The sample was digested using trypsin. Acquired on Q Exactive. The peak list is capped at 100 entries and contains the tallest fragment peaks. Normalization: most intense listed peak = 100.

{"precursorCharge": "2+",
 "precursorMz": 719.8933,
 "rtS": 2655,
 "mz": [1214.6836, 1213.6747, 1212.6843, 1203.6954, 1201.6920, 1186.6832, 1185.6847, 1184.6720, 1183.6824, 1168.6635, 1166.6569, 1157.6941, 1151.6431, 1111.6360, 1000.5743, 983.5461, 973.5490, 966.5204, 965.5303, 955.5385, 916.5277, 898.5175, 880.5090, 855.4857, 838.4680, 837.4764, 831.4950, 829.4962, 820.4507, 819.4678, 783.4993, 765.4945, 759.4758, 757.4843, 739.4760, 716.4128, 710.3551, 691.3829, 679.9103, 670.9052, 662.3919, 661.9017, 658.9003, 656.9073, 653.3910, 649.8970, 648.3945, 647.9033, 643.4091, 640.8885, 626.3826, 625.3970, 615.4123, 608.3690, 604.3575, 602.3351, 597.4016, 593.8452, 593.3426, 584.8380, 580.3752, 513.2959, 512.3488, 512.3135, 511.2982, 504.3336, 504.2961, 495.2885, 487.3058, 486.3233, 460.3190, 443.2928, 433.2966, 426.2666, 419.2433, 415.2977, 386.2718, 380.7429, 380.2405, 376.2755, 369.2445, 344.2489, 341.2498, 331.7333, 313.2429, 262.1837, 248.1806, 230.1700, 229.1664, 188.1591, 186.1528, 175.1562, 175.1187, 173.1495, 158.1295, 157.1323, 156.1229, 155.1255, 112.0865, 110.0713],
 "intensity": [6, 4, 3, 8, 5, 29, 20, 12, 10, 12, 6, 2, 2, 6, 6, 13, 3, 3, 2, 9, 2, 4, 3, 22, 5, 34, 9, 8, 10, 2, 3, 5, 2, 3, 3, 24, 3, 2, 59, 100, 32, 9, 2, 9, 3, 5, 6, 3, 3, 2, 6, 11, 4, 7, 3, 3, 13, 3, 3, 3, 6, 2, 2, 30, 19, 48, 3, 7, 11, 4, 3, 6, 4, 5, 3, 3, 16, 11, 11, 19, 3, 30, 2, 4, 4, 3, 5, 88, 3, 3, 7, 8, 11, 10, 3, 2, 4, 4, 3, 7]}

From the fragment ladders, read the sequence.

Precursor m/z 719.8933, charge 2+, neutral mass 1437.772 Da.

The y-ion series, read from the C-terminus, with a start of 19.018 (water plus a proton):
y1 376.2755: +357.2577 = K(+229.16)
y2 504.3336: +128.0581 = Q
y4 716.4128: +212.0792 = a gap (could be D + P, in either order)
y5 829.4962: +113.0834 = L/I
Final y -> MH+: 609.28 = an unresolved gap

b series, N-terminal residue first, counted from a proton (1.007):
b1 386.2718: +385.2645 = R with the terminal +229.16
b2 443.2928: +57.0210 = G

From b 443.2928, y 829.4962 and the neutral mass: 167.00 = S(+79.97)

Partial sequence: (+229.16)-RGS(+79.97)L<gap 212.0792>QK(+229.16). Each L may be isoleucine.

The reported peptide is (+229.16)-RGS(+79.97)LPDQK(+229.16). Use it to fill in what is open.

- PD: calculated 212.080, observed 212.0792
Whole peptide: calculated 1437.775 Da, measured 1437.772.

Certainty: 0.99
Identified fragments: 112.0865 is immonium R-NH3, 230.1700 is intact tag, 376.2755 is y1, 386.2718 is b1, 415.2977 is a2, 419.2433 is b6-H3PO4++, 426.2666 is b2-NH3, 443.2928 is b2, 486.3233 is y2-H2O, 487.3058 is y2-NH3, 504.3336 is y2, 512.3135 is b3-H3PO4, 602.3351 is y3-NH3, 625.3970 is b4-H3PO4, 670.9052 is prec-H3PO4++, 716.4128 is y4, 829.4962 is y5, 837.4764 is b6-H3PO4, 898.5175 is y6-H3PO4, 955.5385 is y7-H3PO4, 965.5303 is b7-H3PO4